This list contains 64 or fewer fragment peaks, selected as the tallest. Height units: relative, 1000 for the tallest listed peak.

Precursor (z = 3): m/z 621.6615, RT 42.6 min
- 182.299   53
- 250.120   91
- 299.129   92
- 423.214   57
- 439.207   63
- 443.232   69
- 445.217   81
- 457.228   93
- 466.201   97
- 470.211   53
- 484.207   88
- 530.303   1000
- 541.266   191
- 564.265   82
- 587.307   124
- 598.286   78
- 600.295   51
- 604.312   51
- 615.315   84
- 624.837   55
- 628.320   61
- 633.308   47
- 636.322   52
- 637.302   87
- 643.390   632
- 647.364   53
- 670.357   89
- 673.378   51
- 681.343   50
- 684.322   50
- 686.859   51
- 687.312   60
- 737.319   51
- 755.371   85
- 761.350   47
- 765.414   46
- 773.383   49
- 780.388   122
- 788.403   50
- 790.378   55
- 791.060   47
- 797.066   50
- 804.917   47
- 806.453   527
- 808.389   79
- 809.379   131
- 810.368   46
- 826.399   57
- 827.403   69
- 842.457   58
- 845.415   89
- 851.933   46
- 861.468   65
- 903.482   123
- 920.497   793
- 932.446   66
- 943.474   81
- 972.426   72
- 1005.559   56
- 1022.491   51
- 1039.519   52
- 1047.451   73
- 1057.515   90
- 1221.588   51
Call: GASTANIGTAVNYINQIR [0.90]
Modified residues: none | Formula: C79H131N25O27 | Calculated monoisotopic mass: 1861.9646 Da | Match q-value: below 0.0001 | From protein: RagB/SusD domain protein (Fjoh_1406, A5FK32) | Residues: 430-447 | Taxon: Flavobacterium johnsoniae | Precursor neutral mass: 1861.963 Da
What each peak is: y4 530.303, y5 643.390, y6 806.453, y7 920.497, y11++ 624.837, y17++ 903.482, b7 615.315, b9 773.383, b11 943.474, b12 1057.515, y14-NH3++ 765.414, b6-H2O 484.207, b7-NH3 598.286, b9-H2O 755.371, b10-H2O 826.399, b10-NH3 827.403, b12-H2O 1039.519

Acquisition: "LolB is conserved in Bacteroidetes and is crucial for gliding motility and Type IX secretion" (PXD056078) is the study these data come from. The biological material was derived from Flavobacterium johnsoniae. The enzyme used for digestion was trypsin. The instrument used was timsTOF Pro.